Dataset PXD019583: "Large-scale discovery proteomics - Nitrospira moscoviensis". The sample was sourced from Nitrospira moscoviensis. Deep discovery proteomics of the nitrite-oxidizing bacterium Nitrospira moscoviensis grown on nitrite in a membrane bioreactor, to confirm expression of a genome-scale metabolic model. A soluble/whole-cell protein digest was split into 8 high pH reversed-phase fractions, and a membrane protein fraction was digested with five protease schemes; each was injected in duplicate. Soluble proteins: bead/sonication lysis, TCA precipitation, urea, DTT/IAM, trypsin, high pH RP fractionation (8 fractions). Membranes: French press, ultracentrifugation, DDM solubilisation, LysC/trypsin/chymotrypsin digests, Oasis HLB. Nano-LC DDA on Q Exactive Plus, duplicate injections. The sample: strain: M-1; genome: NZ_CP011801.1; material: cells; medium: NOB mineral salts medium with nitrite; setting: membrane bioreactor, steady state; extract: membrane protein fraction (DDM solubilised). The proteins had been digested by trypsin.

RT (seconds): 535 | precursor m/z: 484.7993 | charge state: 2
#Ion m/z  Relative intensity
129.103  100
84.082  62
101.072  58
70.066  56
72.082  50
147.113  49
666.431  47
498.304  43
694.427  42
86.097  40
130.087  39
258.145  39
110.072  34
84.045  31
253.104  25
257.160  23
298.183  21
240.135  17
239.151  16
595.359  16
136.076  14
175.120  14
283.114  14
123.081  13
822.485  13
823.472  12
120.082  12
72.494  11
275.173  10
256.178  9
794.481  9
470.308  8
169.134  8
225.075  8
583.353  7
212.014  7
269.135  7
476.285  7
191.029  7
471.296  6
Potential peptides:
- VRLEPVQK	very strong
Formula: C43H77N13O12 | Monoisotopic mass: 967.5815 Da | Cleavages seen: 5 of 7 | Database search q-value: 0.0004 | From protein: Peptidase C14 caspase domain-containing protein (NITMOv2_3684, A0A0K2GGK9) | Species: Nitrospira moscoviensis | Residues the ladder does not order: V1-R2, L3-E4
Ions assigned:
* 129.103 = y1-H2O
* 84.082 = K-NH3 immonium
* 101.072 = Q immonium
* 70.066 = P immonium
* 72.082 = V immonium
* 147.113 = y1
* 666.431 = a6
* 498.304 = b4
* 694.427 = b6
* 86.097 = L/I immonium
* 130.087 = y1-NH3
* 258.145 = y2-NH3
* 84.045 = E-H2O immonium
* 257.160 = y2-H2O
* 298.183 = b5++
* 239.151 = b2-NH3
* 595.359 = b5
* 822.485 = b7
* 275.173 = y2
* 256.178 = b2
* 470.308 = a4
* 476.285 = precursor-NH3++
* 471.296 = y4